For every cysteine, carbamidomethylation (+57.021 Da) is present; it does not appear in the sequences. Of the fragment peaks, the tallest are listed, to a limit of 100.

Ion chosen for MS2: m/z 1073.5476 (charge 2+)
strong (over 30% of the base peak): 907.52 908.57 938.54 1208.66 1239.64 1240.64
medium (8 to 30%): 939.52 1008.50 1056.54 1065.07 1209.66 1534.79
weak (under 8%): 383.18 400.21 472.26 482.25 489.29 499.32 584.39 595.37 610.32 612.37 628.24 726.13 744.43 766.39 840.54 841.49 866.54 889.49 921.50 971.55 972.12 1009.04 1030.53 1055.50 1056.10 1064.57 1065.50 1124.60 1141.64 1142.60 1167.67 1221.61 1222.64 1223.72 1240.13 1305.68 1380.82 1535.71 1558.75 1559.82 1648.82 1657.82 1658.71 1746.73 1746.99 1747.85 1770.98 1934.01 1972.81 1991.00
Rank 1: RGGEVLPGGDVSDYGVVLGSGR (secure, 99%)
Modified residues: none; Calculated mass: 2145.0814 Da; Precursor mass error: -0.4 ppm; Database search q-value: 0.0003; Order taken from the database: R1-E4, P7-G8, G9-D10, V11-S12, G15-V16, G19-R22
Peaks accounted for:
m/z 383.18: b4-NH3
m/z 400.21: b4
m/z 482.25: b5-NH3
m/z 489.29: y5
m/z 499.32: b5
m/z 584.39: a6
m/z 595.37: b6-NH3
m/z 612.37: b6
m/z 744.43: y8
m/z 766.39: b8
m/z 889.49: y9-H2O
m/z 907.52: y9
m/z 908.57: y9 isotope
m/z 921.50: b10-NH3
m/z 938.54: b10
m/z 939.52: b10 isotope
m/z 1064.57: p-H2O^2
m/z 1124.60: b12
m/z 1208.66: y12
m/z 1209.66: y12 isotope
m/z 1221.61: b13-H2O
m/z 1222.64: b13-NH3
m/z 1223.72: b13-NH3 isotope
m/z 1239.64: b13
m/z 1305.68: y13-H2O
m/z 1534.79: y16
m/z 1535.71: y16 isotope
m/z 1558.75: b16
m/z 1559.82: b16 isotope
m/z 1657.82: b17
m/z 1658.71: b17 isotope
m/z 1746.99: y18
m/z 1747.85: y18 isotope
m/z 1770.98: b18

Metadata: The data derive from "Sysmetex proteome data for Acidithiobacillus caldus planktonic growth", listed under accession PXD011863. The sample derives from Acidithiobacillus caldus. The sample: material: planktonic cells. The protease here was trypsin. Instrument | LTQ Orbitrap Elite. Low-resolution MS/MS; allow 0.5 m/z on fragment masses.